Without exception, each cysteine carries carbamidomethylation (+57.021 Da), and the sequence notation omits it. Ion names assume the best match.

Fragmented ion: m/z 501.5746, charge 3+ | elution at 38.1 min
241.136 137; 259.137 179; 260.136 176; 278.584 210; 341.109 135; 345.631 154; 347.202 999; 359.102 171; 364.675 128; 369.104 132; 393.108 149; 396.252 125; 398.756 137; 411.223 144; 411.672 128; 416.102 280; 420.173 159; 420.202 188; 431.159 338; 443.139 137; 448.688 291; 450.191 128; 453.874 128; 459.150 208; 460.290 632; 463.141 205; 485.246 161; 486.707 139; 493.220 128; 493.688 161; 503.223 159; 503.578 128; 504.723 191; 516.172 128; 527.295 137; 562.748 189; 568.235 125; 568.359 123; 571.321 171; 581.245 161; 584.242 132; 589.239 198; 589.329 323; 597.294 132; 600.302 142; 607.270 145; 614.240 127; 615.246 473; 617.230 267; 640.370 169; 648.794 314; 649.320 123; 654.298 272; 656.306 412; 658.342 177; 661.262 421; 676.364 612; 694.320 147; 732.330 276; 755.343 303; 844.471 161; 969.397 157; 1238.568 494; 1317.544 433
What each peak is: 661.262 -> b6+ | 443.139 -> b4-H2O+ | 969.397 -> b9-NH3+
First choice: DCNAVTLPDTLQR (prob. 0.60)
Neutral mass: 1501.702 Da

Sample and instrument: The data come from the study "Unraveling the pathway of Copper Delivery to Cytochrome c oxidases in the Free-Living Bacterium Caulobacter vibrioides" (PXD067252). The origin of the sample is Caulobacter vibrioides NA1000. Digestion enzyme: trypsin. Acquired on timsTOF Pro.